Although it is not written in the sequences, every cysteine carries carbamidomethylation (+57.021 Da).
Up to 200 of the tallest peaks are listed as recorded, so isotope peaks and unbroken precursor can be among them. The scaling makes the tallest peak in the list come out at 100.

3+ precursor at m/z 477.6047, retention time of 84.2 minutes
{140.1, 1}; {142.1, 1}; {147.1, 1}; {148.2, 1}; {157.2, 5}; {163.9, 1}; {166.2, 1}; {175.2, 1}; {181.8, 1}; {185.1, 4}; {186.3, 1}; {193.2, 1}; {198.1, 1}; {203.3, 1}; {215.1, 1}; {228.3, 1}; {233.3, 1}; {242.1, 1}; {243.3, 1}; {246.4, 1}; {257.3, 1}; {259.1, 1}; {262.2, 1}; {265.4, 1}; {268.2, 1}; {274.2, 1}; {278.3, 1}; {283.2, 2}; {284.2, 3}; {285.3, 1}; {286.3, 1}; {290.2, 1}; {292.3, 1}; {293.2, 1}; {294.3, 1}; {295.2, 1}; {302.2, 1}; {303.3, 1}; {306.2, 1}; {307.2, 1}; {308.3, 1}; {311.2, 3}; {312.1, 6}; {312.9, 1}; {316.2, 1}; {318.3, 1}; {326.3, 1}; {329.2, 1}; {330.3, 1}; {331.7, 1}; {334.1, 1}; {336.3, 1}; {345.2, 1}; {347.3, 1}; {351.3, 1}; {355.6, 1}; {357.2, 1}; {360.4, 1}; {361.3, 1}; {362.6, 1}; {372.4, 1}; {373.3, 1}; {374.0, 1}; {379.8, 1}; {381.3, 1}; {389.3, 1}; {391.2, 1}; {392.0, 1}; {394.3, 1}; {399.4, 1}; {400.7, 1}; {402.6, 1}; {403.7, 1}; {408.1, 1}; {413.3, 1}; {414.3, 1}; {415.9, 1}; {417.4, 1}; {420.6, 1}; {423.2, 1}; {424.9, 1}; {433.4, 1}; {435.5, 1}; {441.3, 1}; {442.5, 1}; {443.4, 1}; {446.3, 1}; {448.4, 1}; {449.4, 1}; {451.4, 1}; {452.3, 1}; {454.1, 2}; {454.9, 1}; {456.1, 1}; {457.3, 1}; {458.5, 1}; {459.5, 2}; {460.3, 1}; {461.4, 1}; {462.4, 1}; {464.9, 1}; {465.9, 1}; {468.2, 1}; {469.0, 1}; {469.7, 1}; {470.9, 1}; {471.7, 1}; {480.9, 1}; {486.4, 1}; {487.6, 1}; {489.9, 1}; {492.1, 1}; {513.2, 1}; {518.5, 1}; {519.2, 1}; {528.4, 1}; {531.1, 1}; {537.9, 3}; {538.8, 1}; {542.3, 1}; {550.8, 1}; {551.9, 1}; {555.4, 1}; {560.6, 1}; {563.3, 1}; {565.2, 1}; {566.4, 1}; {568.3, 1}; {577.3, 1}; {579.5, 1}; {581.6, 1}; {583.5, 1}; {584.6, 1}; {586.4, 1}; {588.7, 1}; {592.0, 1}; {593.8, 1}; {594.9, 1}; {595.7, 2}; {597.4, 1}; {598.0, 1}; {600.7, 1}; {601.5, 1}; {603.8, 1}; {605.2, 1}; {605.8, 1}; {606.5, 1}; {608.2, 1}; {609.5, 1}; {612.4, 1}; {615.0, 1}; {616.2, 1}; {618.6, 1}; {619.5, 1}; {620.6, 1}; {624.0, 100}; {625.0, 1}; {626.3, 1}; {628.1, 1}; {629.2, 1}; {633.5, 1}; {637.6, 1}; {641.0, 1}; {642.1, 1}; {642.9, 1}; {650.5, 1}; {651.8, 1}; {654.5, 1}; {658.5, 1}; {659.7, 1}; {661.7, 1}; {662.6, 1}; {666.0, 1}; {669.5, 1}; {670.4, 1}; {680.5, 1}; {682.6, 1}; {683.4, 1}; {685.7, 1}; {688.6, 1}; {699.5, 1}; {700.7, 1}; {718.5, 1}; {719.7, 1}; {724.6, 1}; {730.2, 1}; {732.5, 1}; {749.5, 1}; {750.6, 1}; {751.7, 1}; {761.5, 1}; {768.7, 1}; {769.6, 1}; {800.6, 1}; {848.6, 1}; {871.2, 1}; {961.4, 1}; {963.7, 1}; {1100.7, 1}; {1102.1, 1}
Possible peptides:
* AIGDIIEGPPLAHK - 99%
Chemical formula: C65H107N17O19
Precursor error: -0.4 ppm
Share of listed intensity explained: 65%
Backbone bonds with an ion: 4 of 13
From protein: Dihydrolipoyl dehydrogenase (pdhD, P21880)
Location: 312-325
Observed mass: 1429.792 Da
Cleavage: one end was not made by the enzyme
Order not fixed by the main ion series: A1-I2, I5-A12, H13-K14
Peak identities: 157.2 a2; 185.1 b2; 284.2 y2; 537.9 y10++; 595.7 y11++; 624.0 y12++

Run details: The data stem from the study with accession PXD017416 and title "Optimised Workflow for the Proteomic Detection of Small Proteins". Sampled organism(s): Bacillus subtilis subsp. subtilis str. 168. Recorded for this sample: strain: 168 trp+; material: cells; extract: trypsin digest; method: LTQ Orbitrap Elite, CID. Enzyme used for proteolysis: trypsin. MS2 fragmentation method: CID. MS2 resolution: low (0.5 m/z tolerance).